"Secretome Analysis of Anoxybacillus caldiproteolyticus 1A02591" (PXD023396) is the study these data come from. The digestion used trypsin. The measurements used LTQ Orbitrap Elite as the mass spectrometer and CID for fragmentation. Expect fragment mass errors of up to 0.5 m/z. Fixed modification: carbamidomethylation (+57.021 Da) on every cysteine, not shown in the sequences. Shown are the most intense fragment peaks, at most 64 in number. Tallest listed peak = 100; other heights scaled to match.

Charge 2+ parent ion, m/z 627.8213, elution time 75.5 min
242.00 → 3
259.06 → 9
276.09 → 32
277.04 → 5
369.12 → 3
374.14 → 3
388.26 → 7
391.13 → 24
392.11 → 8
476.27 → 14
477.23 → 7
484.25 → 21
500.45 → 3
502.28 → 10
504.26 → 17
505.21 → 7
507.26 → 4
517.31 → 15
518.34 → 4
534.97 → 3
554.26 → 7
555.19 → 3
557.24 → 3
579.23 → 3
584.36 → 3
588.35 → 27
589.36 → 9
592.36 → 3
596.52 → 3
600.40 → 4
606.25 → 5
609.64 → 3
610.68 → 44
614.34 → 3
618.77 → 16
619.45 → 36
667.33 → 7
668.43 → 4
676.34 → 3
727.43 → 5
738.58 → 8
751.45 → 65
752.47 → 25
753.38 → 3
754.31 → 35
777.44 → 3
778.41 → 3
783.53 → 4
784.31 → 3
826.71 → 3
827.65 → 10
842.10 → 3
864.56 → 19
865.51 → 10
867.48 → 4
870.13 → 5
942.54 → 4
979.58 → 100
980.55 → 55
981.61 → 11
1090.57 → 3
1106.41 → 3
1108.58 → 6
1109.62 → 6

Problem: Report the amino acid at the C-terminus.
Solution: Lysine [K].

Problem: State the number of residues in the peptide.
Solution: The peptide has 10 residues.

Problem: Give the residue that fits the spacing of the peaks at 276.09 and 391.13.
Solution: gap=115.04; residue=aspartate (D); residue mass=115.03

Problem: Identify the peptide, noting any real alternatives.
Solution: FQDIYAELQK, probability 0.99

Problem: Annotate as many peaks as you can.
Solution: {"y3+": 388.26, "y4+": 517.31, "y5+": 588.35, "y6+": 751.45, "y7+": 864.56, "y8+": 979.58, "b2+": 276.09, "b3+": 391.13, "b4+": 504.26, "b5+": 667.33, "b7+": 867.48, "b9+": 1108.58, "b2-NH3+": 259.06, "b3-NH3+": 374.14, "a4+": 476.27, "precursor-H2O++": 618.77, "b3+ M+1": 392.11, "b4+ M+1": 505.21, "y4+ M+1": 518.34, "y5+ M+1": 589.36, "b5+ M+1": 668.43, "y6+ M+1": 752.47, "y7+ M+1": 865.51, "b9+ M+1": 1109.62}

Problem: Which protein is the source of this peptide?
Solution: Corrinoid adenosyltransferase (HNR31_000017, A0A7W0BX67), residues 52 to 61.